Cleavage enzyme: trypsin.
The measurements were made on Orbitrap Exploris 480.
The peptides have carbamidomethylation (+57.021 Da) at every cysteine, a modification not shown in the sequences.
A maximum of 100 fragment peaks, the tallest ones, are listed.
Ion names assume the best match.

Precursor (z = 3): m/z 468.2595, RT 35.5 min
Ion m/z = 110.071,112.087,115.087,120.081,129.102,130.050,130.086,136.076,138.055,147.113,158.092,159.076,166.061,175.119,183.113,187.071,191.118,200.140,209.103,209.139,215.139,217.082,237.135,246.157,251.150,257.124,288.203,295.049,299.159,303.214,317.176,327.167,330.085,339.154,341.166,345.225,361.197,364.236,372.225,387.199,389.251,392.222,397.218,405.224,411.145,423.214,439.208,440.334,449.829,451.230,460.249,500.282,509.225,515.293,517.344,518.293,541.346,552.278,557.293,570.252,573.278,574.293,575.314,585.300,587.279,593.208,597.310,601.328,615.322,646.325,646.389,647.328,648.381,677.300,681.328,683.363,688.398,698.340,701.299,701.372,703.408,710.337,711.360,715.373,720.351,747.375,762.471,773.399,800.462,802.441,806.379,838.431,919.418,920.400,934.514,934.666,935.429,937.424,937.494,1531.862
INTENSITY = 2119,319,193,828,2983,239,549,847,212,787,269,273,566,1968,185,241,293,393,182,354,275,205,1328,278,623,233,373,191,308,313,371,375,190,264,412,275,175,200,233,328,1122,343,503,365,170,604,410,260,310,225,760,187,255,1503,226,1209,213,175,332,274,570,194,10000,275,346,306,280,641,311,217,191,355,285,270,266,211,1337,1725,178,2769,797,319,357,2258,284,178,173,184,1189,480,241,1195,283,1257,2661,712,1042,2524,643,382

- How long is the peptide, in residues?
  12 residues.

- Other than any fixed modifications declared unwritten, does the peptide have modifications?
  No, there is none to report.

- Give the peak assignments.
  175.119 is y1 | 288.203 is y2 | 389.251 is y3 | 518.293 is y4 | 575.314 is y5 | 688.398 is y6 | 802.441 is y7 | 129.102 is b2(2+) | 601.328 is b5 | 715.373 is b6 | 158.092 is y1-17 | 372.225 is y3-17 | 500.282 is y4-18 | 698.340 is b6-17 | 112.087 is imm(R-17)

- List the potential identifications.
  KKSEQNIGETLR (very strong, 99%)

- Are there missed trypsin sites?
  After K1 and K2; 2 in total.